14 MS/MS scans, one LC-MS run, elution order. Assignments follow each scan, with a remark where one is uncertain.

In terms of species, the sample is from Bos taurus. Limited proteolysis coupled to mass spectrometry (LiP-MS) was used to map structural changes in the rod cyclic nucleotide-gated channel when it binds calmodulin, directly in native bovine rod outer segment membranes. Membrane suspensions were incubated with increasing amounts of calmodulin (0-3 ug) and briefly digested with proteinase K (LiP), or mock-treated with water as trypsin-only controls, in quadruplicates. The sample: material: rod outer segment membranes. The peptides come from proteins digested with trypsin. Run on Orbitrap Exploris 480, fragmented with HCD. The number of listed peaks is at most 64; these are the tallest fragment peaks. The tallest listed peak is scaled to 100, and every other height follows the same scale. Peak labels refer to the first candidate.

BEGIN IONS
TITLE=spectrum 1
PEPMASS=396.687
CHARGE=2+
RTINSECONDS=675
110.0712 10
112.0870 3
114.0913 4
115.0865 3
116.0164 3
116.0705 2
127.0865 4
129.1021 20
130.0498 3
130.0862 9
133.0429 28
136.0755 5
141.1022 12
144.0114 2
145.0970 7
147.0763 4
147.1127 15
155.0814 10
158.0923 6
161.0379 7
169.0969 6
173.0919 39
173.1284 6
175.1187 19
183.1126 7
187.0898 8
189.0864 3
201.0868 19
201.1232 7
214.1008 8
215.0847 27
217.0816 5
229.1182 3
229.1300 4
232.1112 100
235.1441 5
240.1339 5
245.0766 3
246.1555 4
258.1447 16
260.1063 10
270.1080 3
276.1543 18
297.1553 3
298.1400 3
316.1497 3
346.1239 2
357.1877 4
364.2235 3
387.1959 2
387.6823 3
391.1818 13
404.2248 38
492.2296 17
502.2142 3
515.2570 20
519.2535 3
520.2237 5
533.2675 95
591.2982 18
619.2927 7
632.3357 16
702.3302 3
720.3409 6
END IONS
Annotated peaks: 175.12 -> y(1), 246.16 -> y(2), 404.22 -> y(4), 533.27 -> y(5), 632.34 -> y(6), 260.11 -> b(2), 158.09 -> y(1)-NH3, 229.13 -> y(2)-NH3, 387.20 -> y(4)-NH3, 515.26 -> y(5)-H2O, 133.04 -> a(1), 232.11 -> a(2), 387.68 -> precursor-H2O++, 145.10 -> int TA-CO, 155.08 -> int TA-H2O, 173.09 -> int TA, 201.12 -> int VE-CO, 229.12 -> int VE, 112.09 -> imm R-NH3
What it could be:
- C[+57.0215]VEGTAR | 0.98

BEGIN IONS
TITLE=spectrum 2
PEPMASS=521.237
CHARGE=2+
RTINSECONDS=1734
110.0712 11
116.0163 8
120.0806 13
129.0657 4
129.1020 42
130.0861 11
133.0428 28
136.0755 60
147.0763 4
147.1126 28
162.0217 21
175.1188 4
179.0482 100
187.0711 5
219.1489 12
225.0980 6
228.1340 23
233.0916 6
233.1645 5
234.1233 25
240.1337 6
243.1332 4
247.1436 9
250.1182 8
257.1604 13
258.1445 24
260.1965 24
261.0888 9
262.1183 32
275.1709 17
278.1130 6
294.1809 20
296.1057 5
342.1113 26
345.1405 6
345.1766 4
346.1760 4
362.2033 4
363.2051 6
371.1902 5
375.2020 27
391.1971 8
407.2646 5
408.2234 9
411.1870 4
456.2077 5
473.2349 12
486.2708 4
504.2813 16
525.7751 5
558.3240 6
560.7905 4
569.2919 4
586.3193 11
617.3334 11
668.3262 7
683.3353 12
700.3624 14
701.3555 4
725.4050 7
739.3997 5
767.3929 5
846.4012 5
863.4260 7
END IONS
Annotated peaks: 179.05 -> y(1), 342.11 -> y(2), 345.18 -> b(3), 473.23 -> b(4), 586.32 -> b(5), 700.36 -> b(6), 863.43 -> b(7), 456.21 -> b(4)-NH3, 569.29 -> b(5)-NH3, 683.34 -> b(6)-NH3, 846.40 -> b(7)-NH3, 558.32 -> a(5), 345.14 -> int SEQ, 371.19 -> int EQL, 391.20 -> int LNY, 133.04 -> imm C(cam), 136.08 -> imm Y
What it could be:
- KSEQLNYC[+57.0215] | 0.98

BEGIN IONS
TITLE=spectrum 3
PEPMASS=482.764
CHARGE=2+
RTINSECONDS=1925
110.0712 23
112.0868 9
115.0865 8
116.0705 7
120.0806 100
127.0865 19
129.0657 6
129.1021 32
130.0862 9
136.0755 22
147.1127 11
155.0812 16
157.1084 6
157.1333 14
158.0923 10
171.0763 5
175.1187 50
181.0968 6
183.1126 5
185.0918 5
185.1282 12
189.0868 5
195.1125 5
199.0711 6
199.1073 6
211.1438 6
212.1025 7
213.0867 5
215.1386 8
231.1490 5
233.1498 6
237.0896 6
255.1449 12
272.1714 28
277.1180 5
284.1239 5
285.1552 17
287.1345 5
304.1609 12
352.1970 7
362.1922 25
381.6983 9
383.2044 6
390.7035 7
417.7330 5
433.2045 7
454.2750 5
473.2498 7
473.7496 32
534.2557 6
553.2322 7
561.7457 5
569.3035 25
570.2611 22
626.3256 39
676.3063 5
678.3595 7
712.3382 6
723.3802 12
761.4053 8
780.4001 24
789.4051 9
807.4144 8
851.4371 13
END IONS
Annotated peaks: 175.12 -> y(1), 272.17 -> y(2), 569.30 -> y(5), 285.16 -> y(5)++, 626.33 -> y(6), 723.38 -> y(7), 362.19 -> y(7)++, 780.40 -> y(8), 390.70 -> y(8)++, 851.44 -> y(9), 185.13 -> b(2), 157.11 -> y(1)-H2O, 158.09 -> y(1)-NH3, 255.14 -> y(2)-NH3, 383.20 -> y(3)-H2O, 381.70 -> y(8)-H2O++, 157.13 -> a(2), 127.09 -> int GP-CO, 129.07 -> int AG, 155.08 -> int GP, 212.10 -> int GPG, 112.09 -> imm R-NH3
What it could be:
- LAGPGPAEPR | 0.99

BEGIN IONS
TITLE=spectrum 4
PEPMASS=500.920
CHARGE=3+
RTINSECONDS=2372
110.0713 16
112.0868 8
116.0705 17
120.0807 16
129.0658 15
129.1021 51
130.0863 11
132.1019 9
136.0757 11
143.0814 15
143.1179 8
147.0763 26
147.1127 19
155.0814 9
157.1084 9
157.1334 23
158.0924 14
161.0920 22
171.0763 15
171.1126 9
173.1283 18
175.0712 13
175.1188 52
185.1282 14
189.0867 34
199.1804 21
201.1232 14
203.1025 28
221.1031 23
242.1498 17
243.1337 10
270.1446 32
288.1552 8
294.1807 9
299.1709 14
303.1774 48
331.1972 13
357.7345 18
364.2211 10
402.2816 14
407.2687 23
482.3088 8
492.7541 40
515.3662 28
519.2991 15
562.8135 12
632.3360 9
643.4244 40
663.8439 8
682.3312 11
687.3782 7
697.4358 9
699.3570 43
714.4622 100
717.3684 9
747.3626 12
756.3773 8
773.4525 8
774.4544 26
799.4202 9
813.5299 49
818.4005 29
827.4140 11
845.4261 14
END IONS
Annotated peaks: 147.11 -> y(1), 294.18 -> y(2), 687.38 -> y(6), 519.30 -> y(9)++, 562.81 -> y(10)++, 663.84 -> y(12)++, 175.07 -> b(2), 129.10 -> y(1)-H2O, 130.09 -> y(1)-NH3, 147.08 -> a(2), 112.09 -> imm R-NH3, 120.08 -> imm F
What it could be:
- SSSDSPPRPQPAFK | 0.90

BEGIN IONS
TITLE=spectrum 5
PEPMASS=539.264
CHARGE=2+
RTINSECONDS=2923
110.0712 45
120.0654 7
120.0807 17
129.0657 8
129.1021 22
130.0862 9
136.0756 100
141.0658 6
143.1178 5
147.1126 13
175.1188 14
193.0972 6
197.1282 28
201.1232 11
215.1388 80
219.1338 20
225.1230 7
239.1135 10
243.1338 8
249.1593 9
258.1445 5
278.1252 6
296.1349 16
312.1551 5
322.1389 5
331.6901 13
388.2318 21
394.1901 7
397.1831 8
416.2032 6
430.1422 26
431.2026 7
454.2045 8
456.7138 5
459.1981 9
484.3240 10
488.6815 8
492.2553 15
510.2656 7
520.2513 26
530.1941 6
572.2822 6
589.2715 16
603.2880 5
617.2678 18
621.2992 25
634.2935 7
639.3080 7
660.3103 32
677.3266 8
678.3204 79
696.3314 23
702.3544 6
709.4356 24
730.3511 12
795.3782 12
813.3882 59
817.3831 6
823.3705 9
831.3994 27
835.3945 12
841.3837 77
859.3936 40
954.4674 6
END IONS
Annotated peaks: 219.13 -> y(2), 677.33 -> y(6), 835.39 -> y(8), 243.13 -> b(2), 639.31 -> b(6), 696.33 -> b(7), 859.39 -> b(8), 201.12 -> y(2)-H2O, 730.35 -> y(7)-H2O, 817.38 -> y(8)-H2O, 225.12 -> b(2)-H2O, 312.16 -> b(3)-H2O, 520.25 -> b(5)-H2O, 621.30 -> b(6)-H2O, 678.32 -> b(7)-H2O, 841.38 -> b(8)-H2O, 954.47 -> b(9)-H2O, 215.14 -> a(2), 831.40 -> a(8), 239.11 -> int HT, 278.13 -> int SAH-H2O, 296.13 -> int SAH, 322.14 -> int TGY, 397.18 -> int SAHT, 459.20 -> int HTGY, 110.07 -> imm H, 136.08 -> imm Y
What it could be:
- ELSAHTGYLS | 0.99

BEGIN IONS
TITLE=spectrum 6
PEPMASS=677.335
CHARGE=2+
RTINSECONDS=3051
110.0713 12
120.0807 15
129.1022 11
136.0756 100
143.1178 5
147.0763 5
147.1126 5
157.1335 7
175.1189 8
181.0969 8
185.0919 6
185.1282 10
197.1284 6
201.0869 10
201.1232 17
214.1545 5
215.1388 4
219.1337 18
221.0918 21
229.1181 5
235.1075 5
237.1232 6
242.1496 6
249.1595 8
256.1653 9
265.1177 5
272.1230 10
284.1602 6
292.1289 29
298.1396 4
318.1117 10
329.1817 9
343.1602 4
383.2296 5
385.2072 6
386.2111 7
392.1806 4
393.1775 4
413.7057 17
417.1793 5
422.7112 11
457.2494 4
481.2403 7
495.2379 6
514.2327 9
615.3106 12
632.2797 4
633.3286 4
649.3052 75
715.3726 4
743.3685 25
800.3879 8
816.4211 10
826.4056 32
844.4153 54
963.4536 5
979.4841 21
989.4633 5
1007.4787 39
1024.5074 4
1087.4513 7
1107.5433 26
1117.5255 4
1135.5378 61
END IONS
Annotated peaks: 219.13 -> y(2), 615.31 -> b(5), 743.37 -> b(6), 844.42 -> b(7), 422.71 -> b(7)++, 1007.48 -> b(8), 1135.54 -> b(9), 201.12 -> y(2)-H2O, 329.18 -> y(3)-H2O, 826.41 -> b(7)-H2O, 413.71 -> b(7)-H2O++, 989.46 -> b(8)-H2O, 495.24 -> b(8)-H2O++, 1117.53 -> b(9)-H2O, 715.37 -> a(6), 816.42 -> a(7), 979.48 -> a(8), 1107.54 -> a(9), 214.15 -> int QL-CO, 237.12 -> int TY-CO, 242.15 -> int QL, 265.12 -> int TY, 292.13 -> int YQ, 393.18 -> int QTY, 136.08 -> imm Y
What it could be:
- ERISEQTYQLS | 0.99

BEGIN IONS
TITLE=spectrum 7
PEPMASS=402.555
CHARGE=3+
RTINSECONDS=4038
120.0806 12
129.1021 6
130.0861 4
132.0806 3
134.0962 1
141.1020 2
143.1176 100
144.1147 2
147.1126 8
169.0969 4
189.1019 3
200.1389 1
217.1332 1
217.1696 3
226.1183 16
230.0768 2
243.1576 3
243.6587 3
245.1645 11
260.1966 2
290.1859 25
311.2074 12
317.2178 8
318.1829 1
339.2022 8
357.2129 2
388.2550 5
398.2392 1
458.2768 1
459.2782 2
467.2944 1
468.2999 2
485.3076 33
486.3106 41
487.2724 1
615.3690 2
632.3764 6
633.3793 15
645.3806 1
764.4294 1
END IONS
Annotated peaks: 147.11 -> y(1), 764.43 -> y(6), 129.10 -> y(1)-H2O, 130.09 -> y(1)-NH3, 632.38 -> y(5)-NH3, 487.27 -> y(8)-H2O++, 120.08 -> imm F
What it could be:
- VDNIDNFLKK | 0.55

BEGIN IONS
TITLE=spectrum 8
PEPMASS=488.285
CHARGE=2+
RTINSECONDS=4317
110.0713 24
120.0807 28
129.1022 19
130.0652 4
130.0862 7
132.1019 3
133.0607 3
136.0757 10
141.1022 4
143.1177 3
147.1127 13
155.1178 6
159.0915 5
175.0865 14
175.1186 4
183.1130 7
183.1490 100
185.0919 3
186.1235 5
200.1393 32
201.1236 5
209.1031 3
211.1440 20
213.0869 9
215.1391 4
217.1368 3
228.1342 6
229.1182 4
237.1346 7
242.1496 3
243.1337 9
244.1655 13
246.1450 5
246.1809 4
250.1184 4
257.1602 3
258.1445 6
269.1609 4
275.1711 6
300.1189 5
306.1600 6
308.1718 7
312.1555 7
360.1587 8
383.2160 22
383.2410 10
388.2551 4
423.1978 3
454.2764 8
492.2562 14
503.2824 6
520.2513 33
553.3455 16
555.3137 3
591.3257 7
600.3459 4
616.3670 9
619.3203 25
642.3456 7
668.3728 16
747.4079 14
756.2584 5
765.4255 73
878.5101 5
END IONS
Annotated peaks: 147.11 -> y(1), 246.18 -> y(2), 383.24 -> y(3), 454.28 -> y(4), 553.35 -> y(5), 668.37 -> y(6), 765.43 -> y(7), 383.22 -> y(7)++, 878.51 -> y(8), 211.14 -> b(2), 129.10 -> y(1)-H2O, 130.09 -> y(1)-NH3, 747.41 -> y(7)-H2O, 183.15 -> a(2), 185.09 -> int PD-CO, 209.10 -> int AH, 213.09 -> int PD, 237.13 -> int HV, 308.17 -> int VAH, 312.16 -> int PDV, 423.20 -> int DVAH, 520.25 -> int PDVAH, 619.32 -> int PDVAHV, 110.07 -> imm H
What it could be:
- PLPDVAHVK | 0.99

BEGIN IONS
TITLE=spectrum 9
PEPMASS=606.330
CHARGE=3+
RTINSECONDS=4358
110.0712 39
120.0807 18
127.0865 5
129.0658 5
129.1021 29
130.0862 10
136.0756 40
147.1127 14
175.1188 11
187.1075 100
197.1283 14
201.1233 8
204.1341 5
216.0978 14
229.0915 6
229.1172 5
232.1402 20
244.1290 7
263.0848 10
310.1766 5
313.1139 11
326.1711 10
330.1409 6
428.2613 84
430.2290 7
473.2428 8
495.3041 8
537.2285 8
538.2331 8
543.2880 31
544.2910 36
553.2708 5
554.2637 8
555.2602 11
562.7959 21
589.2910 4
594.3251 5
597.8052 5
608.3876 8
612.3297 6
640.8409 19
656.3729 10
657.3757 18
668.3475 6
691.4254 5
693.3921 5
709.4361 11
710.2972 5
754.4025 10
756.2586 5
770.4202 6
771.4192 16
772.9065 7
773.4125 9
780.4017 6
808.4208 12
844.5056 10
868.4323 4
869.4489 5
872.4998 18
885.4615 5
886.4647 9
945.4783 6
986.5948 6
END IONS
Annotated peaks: 147.11 -> y(1), 310.18 -> y(2), 594.33 -> y(5), 693.39 -> y(6), 808.42 -> y(7), 945.48 -> y(8), 473.24 -> y(8)++, 495.30 -> b(4), 608.39 -> b(5), 709.44 -> b(6), 872.50 -> b(7), 562.80 -> b(9)++, 612.33 -> b(10)++, 640.84 -> b(11)++, 754.40 -> b(13)++, 129.10 -> y(1)-H2O, 130.09 -> y(1)-NH3, 691.43 -> b(6)-H2O, 844.51 -> a(7), 110.07 -> imm H, 136.08 -> imm Y
What it could be:
- [+57.0215]-RPAILTYHDVGLNYK | 0.45

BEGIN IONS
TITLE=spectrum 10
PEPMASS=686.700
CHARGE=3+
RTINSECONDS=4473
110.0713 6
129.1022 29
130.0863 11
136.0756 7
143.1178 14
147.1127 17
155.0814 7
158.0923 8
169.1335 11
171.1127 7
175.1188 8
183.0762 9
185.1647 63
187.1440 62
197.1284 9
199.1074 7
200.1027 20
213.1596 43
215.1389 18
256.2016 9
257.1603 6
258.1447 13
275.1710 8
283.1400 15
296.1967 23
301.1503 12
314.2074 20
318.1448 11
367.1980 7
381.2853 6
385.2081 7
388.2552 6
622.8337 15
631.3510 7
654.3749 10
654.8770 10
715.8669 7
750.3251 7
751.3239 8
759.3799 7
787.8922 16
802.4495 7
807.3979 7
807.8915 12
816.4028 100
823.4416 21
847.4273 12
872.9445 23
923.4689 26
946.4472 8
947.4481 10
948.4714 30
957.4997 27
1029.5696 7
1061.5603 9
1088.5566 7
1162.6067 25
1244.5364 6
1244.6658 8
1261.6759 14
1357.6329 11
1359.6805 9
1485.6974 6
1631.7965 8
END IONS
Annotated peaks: 147.11 -> y(1), 275.17 -> y(2), 388.26 -> y(3), 802.45 -> y(6), 1029.57 -> y(8), 1244.67 -> y(10), 622.83 -> y(10)++, 1359.68 -> y(11), 715.87 -> y(12)++, 759.38 -> y(13)++, 787.89 -> y(14)++, 1631.80 -> y(15), 816.40 -> y(15)++, 872.94 -> y(16)++, 923.47 -> y(17)++, 213.16 -> b(2), 314.21 -> b(3), 129.10 -> y(1)-H2O, 130.09 -> y(1)-NH3, 257.16 -> y(2)-H2O, 258.14 -> y(2)-NH3, 807.40 -> y(15)-H2O++, 807.89 -> y(15)-NH3++, 296.20 -> b(3)-H2O, 185.16 -> a(2), 143.12 -> int IG-CO, 171.11 -> int IG, 187.14 -> int LT-CO, 197.13 -> int LT-H2O, 215.14 -> int LT
What it could be:
- VLTIGGSADSQNLREELQK | 0.99

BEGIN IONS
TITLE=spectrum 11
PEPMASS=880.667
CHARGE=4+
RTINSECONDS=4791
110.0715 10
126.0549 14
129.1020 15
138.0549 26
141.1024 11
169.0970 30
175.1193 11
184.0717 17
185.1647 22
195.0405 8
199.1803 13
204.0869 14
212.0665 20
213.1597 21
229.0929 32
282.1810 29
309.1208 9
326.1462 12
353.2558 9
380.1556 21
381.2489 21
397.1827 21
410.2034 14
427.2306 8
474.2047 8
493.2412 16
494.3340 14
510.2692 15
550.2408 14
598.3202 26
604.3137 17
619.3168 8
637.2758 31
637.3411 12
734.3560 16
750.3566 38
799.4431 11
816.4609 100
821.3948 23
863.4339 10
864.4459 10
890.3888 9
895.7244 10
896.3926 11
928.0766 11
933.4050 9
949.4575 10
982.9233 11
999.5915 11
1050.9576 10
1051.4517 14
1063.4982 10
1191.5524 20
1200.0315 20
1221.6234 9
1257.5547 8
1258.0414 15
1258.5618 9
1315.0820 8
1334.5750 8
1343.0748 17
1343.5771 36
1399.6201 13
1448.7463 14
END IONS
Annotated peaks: 175.12 -> y(1), 550.24 -> y(4), 637.28 -> y(5), 750.36 -> y(6), 821.39 -> y(7), 949.46 -> y(8), 1063.50 -> y(9), 1191.55 -> y(11), 1050.96 -> y(18)++, 1200.03 -> y(21)++, 1257.55 -> y(22)++, 1343.07 -> y(24)++, 895.72 -> y(24)+++, 1399.62 -> y(25)++, 933.41 -> y(25)+++, 229.09 -> b(2), 326.15 -> b(3), 397.18 -> b(4), 510.27 -> b(5), 1334.58 -> y(24)-NH3++, 212.07 -> b(2)-NH3, 309.12 -> b(3)-NH3, 380.16 -> b(4)-NH3, 493.24 -> b(5)-NH3, 282.18 -> int PAI, 381.25 -> int PAIV, 427.23 -> int NQAL, 494.33 -> int PAIVI, 110.07 -> imm H, 1051.45 -> y(18)++ iso1, 1343.58 -> y(24)++ iso1
What it could be:
- NNPAIVIIGNN[+0.9840]GQIHYDHQNDGANQALSSC[+57.0215]QR | 0.85

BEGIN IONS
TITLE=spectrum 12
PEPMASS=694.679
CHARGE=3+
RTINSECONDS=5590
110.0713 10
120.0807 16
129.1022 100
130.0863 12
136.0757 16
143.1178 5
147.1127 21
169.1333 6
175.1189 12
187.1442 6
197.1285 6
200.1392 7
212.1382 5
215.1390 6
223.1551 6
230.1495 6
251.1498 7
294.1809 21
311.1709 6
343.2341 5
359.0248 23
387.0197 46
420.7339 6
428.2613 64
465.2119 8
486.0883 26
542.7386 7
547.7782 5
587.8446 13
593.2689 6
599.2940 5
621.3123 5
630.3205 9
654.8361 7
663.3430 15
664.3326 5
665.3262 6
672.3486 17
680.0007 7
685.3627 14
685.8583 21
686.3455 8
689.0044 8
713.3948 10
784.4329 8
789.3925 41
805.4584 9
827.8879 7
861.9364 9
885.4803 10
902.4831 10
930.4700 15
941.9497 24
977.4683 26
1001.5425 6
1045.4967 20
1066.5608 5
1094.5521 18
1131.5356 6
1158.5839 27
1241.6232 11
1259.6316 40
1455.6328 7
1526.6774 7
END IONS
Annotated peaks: 175.12 -> y(1), 428.26 -> y(4), 713.39 -> y(7), 784.43 -> y(8), 885.48 -> y(9), 861.94 -> y(17)++, 941.95 -> y(18)++, 977.47 -> y(19)++, 200.14 -> b(2), 542.74 -> b(10)++, 827.89 -> b(16)++, 689.00 -> precursor-NH3+++
What it could be:
- KAC[+57.0215]GDSTLTQITAGLDPVGR with a sodium ion in place of a proton (+21.982 Da) (unlocalised) | 0.40

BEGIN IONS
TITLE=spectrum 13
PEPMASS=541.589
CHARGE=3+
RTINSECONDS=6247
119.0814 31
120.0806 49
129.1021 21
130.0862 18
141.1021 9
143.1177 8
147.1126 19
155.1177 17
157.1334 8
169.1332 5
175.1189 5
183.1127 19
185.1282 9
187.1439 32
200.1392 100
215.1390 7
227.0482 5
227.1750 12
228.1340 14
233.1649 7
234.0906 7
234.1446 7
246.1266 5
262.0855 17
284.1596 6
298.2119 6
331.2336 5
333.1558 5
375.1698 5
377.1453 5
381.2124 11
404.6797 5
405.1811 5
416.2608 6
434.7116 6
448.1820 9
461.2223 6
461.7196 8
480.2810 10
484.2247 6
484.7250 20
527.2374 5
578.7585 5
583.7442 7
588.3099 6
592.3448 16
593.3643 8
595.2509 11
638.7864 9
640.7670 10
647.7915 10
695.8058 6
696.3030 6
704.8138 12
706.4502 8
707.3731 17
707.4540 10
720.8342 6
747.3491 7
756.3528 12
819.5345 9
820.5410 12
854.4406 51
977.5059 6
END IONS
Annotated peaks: 147.11 -> y(1), 647.79 -> y(10)++, 704.81 -> y(11)++, 215.14 -> b(2), 129.10 -> y(1)-H2O, 130.09 -> y(1)-NH3, 638.79 -> y(10)-H2O++, 695.81 -> y(11)-H2O++, 696.30 -> y(11)-NH3++, 187.14 -> a(2), 120.08 -> imm F
What it could be:
- TLNPVFNEQFTFK with a calcium ion in place of two protons (+37.947 Da) (unlocalised) | 0.40

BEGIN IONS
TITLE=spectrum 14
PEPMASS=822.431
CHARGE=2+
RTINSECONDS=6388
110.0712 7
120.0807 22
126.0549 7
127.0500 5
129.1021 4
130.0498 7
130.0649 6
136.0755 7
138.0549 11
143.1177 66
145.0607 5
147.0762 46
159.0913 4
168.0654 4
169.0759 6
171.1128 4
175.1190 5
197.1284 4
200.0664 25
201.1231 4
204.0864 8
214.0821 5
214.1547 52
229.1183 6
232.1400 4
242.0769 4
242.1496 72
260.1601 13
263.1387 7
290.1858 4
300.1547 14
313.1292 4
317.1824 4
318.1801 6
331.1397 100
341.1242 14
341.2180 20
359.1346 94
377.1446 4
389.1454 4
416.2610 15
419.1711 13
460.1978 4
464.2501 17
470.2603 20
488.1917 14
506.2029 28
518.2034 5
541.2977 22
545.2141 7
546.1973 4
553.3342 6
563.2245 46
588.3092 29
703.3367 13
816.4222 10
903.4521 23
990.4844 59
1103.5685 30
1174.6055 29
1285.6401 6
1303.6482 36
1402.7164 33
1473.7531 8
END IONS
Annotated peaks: 175.12 -> y(1), 232.14 -> y(2), 416.26 -> y(4), 588.31 -> y(6), 703.34 -> y(7), 816.42 -> y(8), 903.45 -> y(9), 990.48 -> y(10), 1103.57 -> y(11), 1174.61 -> y(12), 1303.65 -> y(13), 1402.72 -> y(14), 1473.75 -> y(15), 171.11 -> b(1), 242.15 -> b(2), 341.22 -> b(3), 470.26 -> b(4), 541.30 -> b(5), 1285.64 -> y(13)-H2O, 143.12 -> a(1), 214.15 -> a(2), 201.12 -> int LS, 229.12 -> int VE, 300.15 -> int AVE
What it could be:
- [+57.0215]-LAVEALSSLDGDLAGR | 0.90